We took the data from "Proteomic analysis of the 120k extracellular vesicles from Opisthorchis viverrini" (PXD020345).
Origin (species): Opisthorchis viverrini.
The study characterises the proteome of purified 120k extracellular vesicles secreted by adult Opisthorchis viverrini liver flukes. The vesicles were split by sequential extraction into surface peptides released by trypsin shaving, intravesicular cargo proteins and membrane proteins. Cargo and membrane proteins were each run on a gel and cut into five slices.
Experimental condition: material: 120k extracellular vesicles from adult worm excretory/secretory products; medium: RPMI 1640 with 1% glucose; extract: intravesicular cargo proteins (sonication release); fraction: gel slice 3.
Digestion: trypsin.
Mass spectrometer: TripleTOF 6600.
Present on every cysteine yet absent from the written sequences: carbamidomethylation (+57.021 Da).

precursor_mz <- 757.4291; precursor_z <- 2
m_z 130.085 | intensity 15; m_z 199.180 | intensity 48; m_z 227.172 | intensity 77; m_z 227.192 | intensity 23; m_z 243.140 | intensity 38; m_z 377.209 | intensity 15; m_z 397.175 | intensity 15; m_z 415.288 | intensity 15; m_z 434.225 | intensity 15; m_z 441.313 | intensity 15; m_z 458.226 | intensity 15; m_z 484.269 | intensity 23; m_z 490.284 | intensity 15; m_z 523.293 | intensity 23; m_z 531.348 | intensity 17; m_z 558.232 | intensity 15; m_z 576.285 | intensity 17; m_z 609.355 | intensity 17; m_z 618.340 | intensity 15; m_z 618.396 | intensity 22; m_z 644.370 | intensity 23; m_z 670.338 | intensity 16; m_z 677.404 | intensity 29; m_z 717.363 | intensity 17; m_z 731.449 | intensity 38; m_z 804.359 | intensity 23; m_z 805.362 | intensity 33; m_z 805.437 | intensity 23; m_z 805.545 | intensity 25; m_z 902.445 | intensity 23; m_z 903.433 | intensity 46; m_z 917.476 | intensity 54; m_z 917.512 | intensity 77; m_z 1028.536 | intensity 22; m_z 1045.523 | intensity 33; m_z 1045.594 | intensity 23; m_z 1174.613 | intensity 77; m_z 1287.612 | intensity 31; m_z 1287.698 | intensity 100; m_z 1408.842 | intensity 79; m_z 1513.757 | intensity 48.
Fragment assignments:
y_3 377.209
y_4 490.284
y_5 618.340
y_6 731.449
y_8 917.476
y_9 1045.523
y_9^2 523.293
y_10 1174.613
y_11 1287.698
b_2 227.172
y_1-17 130.085
y_9-17 1028.536
a_2 199.180
internal-LE 243.140
Sequence: LILEQGELQLTEK
Confidence: 99%
PTMs: none; Monoisotopic mass: 1512.8399 Da; Matched intensity: 44%; Cleavages seen: 8 of 12; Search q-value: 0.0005; Residues the ladder does not order: G6-E7, T11-K13